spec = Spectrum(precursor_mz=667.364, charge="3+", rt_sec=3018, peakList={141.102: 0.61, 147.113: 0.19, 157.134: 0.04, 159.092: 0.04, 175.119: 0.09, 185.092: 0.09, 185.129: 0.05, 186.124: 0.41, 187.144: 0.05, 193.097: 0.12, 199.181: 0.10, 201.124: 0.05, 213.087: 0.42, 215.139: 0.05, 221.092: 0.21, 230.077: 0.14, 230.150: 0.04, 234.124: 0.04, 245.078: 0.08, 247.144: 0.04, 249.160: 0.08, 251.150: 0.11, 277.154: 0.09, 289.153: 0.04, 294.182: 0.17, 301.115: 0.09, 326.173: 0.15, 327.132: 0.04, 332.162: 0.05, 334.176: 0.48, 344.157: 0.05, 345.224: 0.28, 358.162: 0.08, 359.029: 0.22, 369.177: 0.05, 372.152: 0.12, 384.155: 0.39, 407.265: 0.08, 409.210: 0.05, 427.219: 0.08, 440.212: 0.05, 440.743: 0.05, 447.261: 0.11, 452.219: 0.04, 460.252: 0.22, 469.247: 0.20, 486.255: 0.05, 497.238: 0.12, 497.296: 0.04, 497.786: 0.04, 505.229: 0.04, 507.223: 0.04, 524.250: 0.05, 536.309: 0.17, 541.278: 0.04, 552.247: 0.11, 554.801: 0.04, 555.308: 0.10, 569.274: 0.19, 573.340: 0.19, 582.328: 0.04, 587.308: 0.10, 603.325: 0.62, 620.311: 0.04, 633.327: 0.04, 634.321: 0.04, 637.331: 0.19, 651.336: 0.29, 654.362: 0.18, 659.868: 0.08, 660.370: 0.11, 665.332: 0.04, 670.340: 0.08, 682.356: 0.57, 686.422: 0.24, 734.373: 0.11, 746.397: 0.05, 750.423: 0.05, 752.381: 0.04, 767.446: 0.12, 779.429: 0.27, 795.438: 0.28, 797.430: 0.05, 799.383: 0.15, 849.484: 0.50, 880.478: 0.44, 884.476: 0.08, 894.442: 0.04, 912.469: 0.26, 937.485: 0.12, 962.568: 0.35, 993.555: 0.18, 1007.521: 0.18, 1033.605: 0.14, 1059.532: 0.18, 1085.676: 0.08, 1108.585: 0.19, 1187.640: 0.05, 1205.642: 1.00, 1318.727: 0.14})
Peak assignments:
y1: 147.113
int(PD-CO): 185.092
b1: 186.124
int(IT-CO): 187.144
int(YG-CO): 193.097
int(PD): 213.087
int(IT): 215.139
int(YG): 221.092
int(TK): 230.150
int(DE): 245.078
y2-NH3: 277.154
y2: 294.182
y5 2+: 326.173
b2-NH3: 332.162
int(GYI): 334.176
int(DEL): 358.162
int(YGY): 384.155
y3: 407.265
int(PDIT): 427.219
y7 2+: 440.743
int(GYIL): 447.261
int(KDEL): 486.255
int(YGYI): 497.238
int(DELF): 505.229
y4: 536.309
a4: 541.278
b4-NH3: 552.247
y9 2+: 554.801
b4: 569.274
y10 2+: 603.325
y5-H2O: 633.327
y5: 651.336
a5: 654.362
y11 2+: 659.868
y11 2+ isotope: 660.370
b5-NH3: 665.332
int(PDITKD): 670.340
b5: 682.356
a6: 767.446
y6: 779.429
b6: 795.438
y7: 880.478
y8: 993.555
b8: 1007.521
y9: 1108.585
y10-H2O: 1187.640
y10: 1205.642
y11: 1318.727
Match: (cam)-KYGYILPDITKDELFK
Estimated confidence: moderate
Not ruled out: K(cam)YGYILPDITKDELFK (very low)
Protein: Large ribosomal subunit protein uL15m (MRPL15, Q9P015); Residues: 239-254; Neutral mass: 1999.070 Da

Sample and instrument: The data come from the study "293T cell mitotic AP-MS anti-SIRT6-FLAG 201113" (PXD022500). The sample was obtained from Homo sapiens. Sample details: strain: HEK293T; material: cells; treatment: paclitaxel (mitotic arrest); time: mitosis; medium: DMEM with 10% fetal bovine serum; extract: anti-FLAG immunoprecipitation, in-gel digest. The digestion used trypsin. MS/MS on Q Exactive HF, fragmentation by HCD.